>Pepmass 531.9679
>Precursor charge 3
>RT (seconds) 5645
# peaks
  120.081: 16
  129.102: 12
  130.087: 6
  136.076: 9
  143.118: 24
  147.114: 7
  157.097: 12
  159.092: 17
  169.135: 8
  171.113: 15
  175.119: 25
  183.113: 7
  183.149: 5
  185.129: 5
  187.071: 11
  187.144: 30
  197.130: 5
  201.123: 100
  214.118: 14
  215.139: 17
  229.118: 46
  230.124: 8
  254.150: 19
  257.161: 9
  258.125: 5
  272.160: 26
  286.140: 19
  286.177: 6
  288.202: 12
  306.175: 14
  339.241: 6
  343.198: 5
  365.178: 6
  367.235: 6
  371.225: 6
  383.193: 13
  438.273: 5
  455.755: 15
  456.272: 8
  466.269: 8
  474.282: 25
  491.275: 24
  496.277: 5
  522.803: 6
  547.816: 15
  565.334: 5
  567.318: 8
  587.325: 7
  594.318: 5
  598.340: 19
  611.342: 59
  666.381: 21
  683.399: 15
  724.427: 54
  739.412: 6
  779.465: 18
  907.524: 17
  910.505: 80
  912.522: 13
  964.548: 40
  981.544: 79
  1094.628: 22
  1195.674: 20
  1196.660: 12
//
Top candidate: VEGLTLAWLHWIR (confidence 0.99)
Modified residues: none
Formula: C77H116N20O17
Mass error: -0.5 ppm
Intensity explained: 75%
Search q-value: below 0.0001
Neutral mass: 1592.882 Da
Order not shown by the fragments: V1-E2
Peak annotations:
m/z 201.123: a2
m/z 910.505: y6
m/z 981.544: y7
m/z 611.342: y4
m/z 724.427: y5
m/z 229.118: b2
m/z 187.144: LT-CO internal
m/z 272.160: GLT internal
m/z 474.282: y3
m/z 175.119: y1
m/z 143.118: GL-CO internal
m/z 491.275: y7++
m/z 1094.628: y8
m/z 666.381: b7-H2O
m/z 1195.674: y9
m/z 598.340: y9++
m/z 254.150: GLT-H2O internal
m/z 286.140: b3
m/z 159.092: immonium W
m/z 215.139: LT internal
m/z 683.399: y11++
m/z 455.755: y6++
m/z 547.816: y8++
m/z 171.113: GL internal
m/z 306.175: y4++
m/z 288.202: y2
m/z 187.071: EG internal
m/z 456.272: y3-H2O
m/z 230.124: b2 isotope
m/z 286.177: TLA internal
m/z 197.130: LT-H2O internal
m/z 594.318: y4-NH3
m/z 185.129: LA internal
m/z 258.125: AW internal
Probably co-isolated: VGGALTVTAFK, charge 2, m/z 532.31; its peaks: y1 147.114, b2 157.097, b3 214.118, y4 466.269, y5 565.334, y7 779.465, y9 907.524, y10 964.548

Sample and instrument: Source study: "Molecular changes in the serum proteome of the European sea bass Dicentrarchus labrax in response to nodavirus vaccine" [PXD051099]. Sample species: Dicentrarchus labrax. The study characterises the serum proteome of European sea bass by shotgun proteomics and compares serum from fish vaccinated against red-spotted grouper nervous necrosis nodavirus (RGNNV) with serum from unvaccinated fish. The sample: material: blood serum. The proteins had been digested by trypsin. Measured on Orbitrap Exploris 480.